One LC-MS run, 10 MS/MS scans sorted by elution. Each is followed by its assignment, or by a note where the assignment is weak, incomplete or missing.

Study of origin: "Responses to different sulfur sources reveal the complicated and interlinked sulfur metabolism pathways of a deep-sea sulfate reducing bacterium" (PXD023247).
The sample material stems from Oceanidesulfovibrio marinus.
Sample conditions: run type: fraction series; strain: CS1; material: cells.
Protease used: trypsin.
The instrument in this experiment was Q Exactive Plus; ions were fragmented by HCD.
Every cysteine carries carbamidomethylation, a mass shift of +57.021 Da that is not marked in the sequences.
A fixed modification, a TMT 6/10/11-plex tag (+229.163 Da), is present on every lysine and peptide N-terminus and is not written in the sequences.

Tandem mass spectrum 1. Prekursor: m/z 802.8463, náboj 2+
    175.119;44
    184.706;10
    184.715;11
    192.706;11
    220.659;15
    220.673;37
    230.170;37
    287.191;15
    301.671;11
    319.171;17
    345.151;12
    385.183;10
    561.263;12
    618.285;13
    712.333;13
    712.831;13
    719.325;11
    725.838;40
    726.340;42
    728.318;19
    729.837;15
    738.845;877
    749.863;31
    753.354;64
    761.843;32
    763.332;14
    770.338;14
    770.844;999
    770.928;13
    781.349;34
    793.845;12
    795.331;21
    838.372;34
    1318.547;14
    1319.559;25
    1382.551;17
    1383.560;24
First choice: GGCGGYGPGM[+15.9949]M[+15.9949]GSR
Chance of being right: 90%
Share of listed intensity explained: 49%; Backbone bonds with an ion: 7 of 13
Peak annotations: 175.119 is y1, 230.170 is intact tag, 287.191 is b1, 319.171 is y3, 561.263 is b4, 618.285 is b5, 753.354 is a6, 763.332 is b6-H2O, 770.844 is precursor-CH4SO^2, 781.349 is b6, 793.845 is precursor-H2O^2, 838.372 is b7

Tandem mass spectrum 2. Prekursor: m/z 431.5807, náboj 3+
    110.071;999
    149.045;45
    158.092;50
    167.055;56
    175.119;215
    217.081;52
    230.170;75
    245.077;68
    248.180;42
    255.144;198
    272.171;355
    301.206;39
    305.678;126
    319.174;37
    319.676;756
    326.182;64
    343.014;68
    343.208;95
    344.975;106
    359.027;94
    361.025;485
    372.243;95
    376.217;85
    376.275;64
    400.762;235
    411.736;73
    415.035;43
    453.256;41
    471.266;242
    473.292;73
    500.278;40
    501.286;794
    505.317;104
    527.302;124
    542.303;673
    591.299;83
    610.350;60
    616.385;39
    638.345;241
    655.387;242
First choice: AAEHLAQAPR
Chance of being right: 99%
Share of listed intensity explained: 74%; Backbone bonds with an ion: 9 of 9
Peak annotations: 110.071 is Imm-H, 158.092 is y1-NH3, 175.119 is y1, 230.170 is intact tag, 255.144 is y2-NH3, 272.171 is y2, 301.206 is b1, 319.676 is b4^2, 326.182 is y3-NH3, 343.208 is y3, 372.243 is b2, 376.217 is b5^2, 411.736 is b6^2, 453.256 is y4-H2O, 471.266 is y4, 473.292 is a3, 501.286 is b3, 542.303 is y5, 610.350 is a4, 638.345 is b4, 655.387 is y6

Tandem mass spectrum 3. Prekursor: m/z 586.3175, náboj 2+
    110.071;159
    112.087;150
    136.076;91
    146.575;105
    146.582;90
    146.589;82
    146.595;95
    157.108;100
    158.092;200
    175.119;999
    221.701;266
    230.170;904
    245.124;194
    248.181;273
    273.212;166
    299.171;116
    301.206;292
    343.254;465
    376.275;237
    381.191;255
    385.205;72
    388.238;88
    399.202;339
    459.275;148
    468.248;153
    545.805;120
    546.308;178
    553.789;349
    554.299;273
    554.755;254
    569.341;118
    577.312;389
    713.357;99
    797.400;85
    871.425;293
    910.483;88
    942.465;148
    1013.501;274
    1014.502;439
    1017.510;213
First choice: not identified

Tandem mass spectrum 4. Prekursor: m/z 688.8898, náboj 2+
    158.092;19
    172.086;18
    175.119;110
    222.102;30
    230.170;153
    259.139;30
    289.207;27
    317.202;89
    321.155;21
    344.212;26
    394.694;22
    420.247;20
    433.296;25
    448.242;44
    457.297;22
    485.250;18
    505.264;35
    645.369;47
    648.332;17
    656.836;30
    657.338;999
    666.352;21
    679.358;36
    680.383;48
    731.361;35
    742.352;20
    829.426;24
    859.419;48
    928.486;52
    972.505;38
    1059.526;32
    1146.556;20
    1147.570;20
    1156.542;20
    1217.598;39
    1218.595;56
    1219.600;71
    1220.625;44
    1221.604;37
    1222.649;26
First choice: NLNNMQGK
Chance of being right: 90%
Share of listed intensity explained: 11%; Backbone bonds with an ion: 3 of 7
Peak annotations: 230.170 is intact tag, 344.212 is b1, 433.296 is y2, 457.297 is b2, 680.383 is precursor-NH3^2
Probably co-isolated: SMGPEGAIQTR [z=2] - 175.119 is y1, 448.242 is b2, 505.264 is b3, 645.369 is y6, 731.361 is b5, 859.419 is b7, 928.486 is y9, 972.505 is b8, 1059.526 is y10

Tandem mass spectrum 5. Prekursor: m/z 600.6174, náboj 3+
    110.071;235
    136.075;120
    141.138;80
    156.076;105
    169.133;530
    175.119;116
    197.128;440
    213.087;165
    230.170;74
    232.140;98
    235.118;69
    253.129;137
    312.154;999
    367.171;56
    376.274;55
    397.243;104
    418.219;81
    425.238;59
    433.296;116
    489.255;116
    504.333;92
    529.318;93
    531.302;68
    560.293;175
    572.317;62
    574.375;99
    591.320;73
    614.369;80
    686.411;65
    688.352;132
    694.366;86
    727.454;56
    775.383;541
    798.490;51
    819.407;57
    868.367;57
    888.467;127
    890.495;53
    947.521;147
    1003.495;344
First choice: MDNYDTHYWGLR
Chance of being right: 90%
Share of listed intensity explained: 12%; Backbone bonds with an ion: 4 of 11
Peak annotations: 110.071 is Imm-H, 136.075 is Imm-Y, 175.119 is y1, 230.170 is intact tag, 531.302 is y4, 694.366 is y5, 868.367 is b5

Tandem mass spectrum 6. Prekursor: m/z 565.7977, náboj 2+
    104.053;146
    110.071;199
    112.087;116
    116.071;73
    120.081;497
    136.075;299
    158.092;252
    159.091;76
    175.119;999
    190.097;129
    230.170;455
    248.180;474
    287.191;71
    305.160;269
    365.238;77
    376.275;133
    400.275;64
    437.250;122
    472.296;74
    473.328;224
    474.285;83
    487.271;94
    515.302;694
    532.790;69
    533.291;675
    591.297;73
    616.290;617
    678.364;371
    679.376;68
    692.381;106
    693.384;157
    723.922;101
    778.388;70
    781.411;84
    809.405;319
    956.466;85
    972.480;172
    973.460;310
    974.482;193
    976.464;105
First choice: GLDYMFR
Chance of being right: 99%
Share of listed intensity explained: 58%; Backbone bonds with an ion: 6 of 6
Peak annotations: 104.053 is Imm-M, 112.087 is Imm-R-NH3, 120.081 is Imm-F, 136.075 is Imm-Y, 158.092 is y1-NH3, 175.119 is y1, 230.170 is intact tag, 287.191 is b1, 305.160 is y2-NH3, 400.275 is b2, 515.302 is b3, 616.290 is y4, 678.364 is b4, 781.411 is a5, 809.405 is b5, 956.466 is b6

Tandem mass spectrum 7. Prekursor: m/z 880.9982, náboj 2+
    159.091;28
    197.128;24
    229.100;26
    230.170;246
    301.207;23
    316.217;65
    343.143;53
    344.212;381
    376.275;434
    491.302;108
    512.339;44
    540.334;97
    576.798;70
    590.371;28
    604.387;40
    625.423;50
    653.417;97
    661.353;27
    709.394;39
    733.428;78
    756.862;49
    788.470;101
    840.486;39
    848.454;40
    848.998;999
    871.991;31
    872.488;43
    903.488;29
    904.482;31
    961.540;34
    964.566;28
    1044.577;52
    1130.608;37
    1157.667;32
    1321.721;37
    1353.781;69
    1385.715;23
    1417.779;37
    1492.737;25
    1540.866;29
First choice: NPVIM[+15.9949]LDEIDK
Chance of being right: 99%
Share of listed intensity explained: 84%; Backbone bonds with an ion: 9 of 10
Peak annotations: 197.128 is int(PV), 230.170 is intact tag, 316.217 is a1, 344.212 is b1, 376.275 is y1, 491.302 is y2, 512.339 is a3, 540.334 is b3, 604.387 is y3, 625.423 is a4, 653.417 is b4, 709.394 is y10^2, 733.428 is y4, 848.454 is y5, 848.998 is precursor-CH4SO^2, 871.991 is precursor-H2O^2, 872.488 is precursor-NH3^2, 961.540 is y6, 964.566 is b7-CH4SO, 1044.577 is y7-CH4SO, 1157.667 is y8-CH4SO, 1321.721 is b10-CH4SO, 1353.781 is y10-CH4SO, 1385.715 is b10, 1417.779 is y10

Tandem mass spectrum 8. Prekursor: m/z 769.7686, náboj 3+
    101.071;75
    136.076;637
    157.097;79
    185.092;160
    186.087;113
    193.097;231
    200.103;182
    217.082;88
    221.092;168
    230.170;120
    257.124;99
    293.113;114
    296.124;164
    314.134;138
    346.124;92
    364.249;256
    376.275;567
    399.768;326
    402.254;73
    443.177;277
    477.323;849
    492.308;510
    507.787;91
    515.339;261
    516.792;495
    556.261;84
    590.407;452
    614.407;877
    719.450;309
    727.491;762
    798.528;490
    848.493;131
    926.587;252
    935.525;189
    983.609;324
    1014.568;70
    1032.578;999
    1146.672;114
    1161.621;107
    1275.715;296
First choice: ATLVLAQGYEPSEELTK
Chance of being right: 99%
Share of listed intensity explained: 91%; Backbone bonds with an ion: 15 of 16
Peak annotations: 101.071 is Imm-Q, 136.076 is Imm-Y, 157.097 is int(PS-CO), 185.092 is int(PS), 186.087 is int(QG), 193.097 is int(GY-CO), 200.103 is int(AQ), 217.082 is int(SE), 221.092 is int(GY), 230.170 is intact tag, 257.124 is int(AQG), 293.113 is int(YE), 296.124 is int(EPS-H2O), 314.134 is int(EPS), 346.124 is int(SEE), 376.275 is y1, 402.254 is b2, 443.177 is int(EPSE), 477.323 is y2, 507.787 is y7-H2O^2, 515.339 is b3, 516.792 is y7^2, 556.261 is int(PSEEL), 590.407 is y3, 614.407 is b4, 719.450 is y4, 727.491 is b5, 798.528 is b6, 848.493 is y5, 926.587 is b7, 935.525 is y6, 983.609 is b8, 1014.568 is y7-H2O, 1032.578 is y7, 1146.672 is b9, 1161.621 is y8, 1275.715 is b10

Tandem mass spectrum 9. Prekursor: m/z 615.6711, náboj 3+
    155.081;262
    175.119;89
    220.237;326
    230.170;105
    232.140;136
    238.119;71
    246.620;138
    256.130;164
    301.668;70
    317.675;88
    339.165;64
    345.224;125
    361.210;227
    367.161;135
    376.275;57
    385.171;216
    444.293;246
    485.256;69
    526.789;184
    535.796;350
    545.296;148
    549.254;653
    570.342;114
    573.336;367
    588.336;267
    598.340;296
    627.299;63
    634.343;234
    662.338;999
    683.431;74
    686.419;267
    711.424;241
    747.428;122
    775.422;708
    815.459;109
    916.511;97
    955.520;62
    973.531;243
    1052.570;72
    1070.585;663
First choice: DM[+15.9949]GLIPGTEIEVIGR
Chance of being right: 99%
Share of listed intensity explained: 81%; Backbone bonds with an ion: 12 of 14
Peak annotations: 155.081 is int(PG), 175.119 is y1, 230.170 is intact tag, 232.140 is y2, 238.119 is int(PGT-H2O), 256.130 is int(PGT), 345.224 is y3, 385.171 is int(PGTE), 444.293 is y4, 485.256 is b3-CH4SO, 526.789 is y10-H2O^2, 535.796 is y10^2, 549.254 is b3, 573.336 is y5, 598.340 is b4-CH4SO, 627.299 is int(PGTEIE), 634.343 is a4, 662.338 is b4, 686.419 is y6, 711.424 is b5-CH4SO, 747.428 is a5, 775.422 is b5, 815.459 is y7, 916.511 is y8, 955.520 is y9-H2O, 973.531 is y9, 1052.570 is y10-H2O, 1070.585 is y10

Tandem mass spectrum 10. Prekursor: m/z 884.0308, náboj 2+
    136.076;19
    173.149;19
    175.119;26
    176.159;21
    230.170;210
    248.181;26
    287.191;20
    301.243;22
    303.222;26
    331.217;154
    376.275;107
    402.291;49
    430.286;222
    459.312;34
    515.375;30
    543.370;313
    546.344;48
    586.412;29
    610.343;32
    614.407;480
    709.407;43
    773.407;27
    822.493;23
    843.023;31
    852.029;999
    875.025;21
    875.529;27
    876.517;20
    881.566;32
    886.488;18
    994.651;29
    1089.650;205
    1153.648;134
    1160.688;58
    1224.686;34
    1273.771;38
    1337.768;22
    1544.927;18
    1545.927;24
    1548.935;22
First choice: TVLAPGLLYSM[+15.9949]K
Chance of being right: 99%
Share of listed intensity explained: 93%; Backbone bonds with an ion: 8 of 11
Peak annotations: 136.076 is Imm-Y, 230.170 is intact tag, 303.222 is a1, 331.217 is b1, 376.275 is y1, 402.291 is a2, 430.286 is b2, 459.312 is y2-CH4SO, 515.375 is a3, 543.370 is b3, 546.344 is y3-CH4SO, 586.412 is a4, 610.343 is y3, 614.407 is b4, 709.407 is y4-CH4SO, 773.407 is y4, 822.493 is y5-CH4SO, 852.029 is precursor-CH4SO^2, 875.025 is precursor-H2O^2, 875.529 is precursor-H2O^2 iso1, 881.566 is b7, 886.488 is y5, 994.651 is b8, 1089.650 is y8-CH4SO, 1153.648 is y8, 1160.688 is y9-CH4SO, 1224.686 is y9, 1273.771 is y10-CH4SO, 1337.768 is y10